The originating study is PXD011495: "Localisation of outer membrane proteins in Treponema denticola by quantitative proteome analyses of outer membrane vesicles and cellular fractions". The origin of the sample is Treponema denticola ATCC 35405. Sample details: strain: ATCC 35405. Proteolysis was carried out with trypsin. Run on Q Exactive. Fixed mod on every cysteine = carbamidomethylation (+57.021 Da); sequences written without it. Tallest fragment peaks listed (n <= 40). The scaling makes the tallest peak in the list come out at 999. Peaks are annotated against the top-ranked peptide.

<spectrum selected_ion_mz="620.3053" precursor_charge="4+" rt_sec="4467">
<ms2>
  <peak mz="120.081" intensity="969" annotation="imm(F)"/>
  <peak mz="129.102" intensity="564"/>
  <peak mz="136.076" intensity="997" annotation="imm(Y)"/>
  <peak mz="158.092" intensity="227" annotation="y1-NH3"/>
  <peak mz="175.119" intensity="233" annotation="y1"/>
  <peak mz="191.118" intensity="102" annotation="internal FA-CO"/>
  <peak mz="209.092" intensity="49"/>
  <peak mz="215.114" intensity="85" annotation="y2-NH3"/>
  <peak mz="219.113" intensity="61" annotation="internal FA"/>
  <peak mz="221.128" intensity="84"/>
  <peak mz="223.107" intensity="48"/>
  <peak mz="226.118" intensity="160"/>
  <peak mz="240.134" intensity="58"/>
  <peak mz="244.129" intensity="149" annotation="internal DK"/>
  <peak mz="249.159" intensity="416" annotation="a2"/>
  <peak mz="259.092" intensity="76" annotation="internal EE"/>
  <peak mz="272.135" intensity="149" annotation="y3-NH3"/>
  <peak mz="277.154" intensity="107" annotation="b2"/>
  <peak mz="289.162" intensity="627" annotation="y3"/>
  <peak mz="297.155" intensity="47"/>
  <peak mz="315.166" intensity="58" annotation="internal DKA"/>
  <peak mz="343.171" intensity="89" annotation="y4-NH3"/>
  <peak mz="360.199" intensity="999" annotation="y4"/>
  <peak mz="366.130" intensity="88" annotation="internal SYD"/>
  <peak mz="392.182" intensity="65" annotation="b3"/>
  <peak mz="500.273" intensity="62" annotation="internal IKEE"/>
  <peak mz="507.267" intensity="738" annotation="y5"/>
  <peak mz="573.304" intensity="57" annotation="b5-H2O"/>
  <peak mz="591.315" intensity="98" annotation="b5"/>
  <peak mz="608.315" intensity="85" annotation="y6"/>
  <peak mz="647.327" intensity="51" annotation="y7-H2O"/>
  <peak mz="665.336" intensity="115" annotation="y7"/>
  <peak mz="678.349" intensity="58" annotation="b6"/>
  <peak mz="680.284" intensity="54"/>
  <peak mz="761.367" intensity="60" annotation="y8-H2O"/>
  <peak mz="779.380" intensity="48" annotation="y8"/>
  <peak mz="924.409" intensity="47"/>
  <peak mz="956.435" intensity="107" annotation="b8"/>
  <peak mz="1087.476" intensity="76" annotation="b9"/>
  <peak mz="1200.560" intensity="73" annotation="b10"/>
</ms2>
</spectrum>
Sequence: YLDKASYDMIKEELNGTFAGGR
Posterior probability: 99%
Modified residues: none | Elemental formula: C109H168N28O36S | Calculated mass: 2477.1897 Da | Precursor error: +1.0 ppm | Matched intensity: 86% | Backbone bonds with an ion: 14 of 21 | From protein: Membrane lipoprotein TmpC, putative (TDE_1950, Q73LB5) | Residues: 285-306 | Precursor neutral mass: 2477.192 Da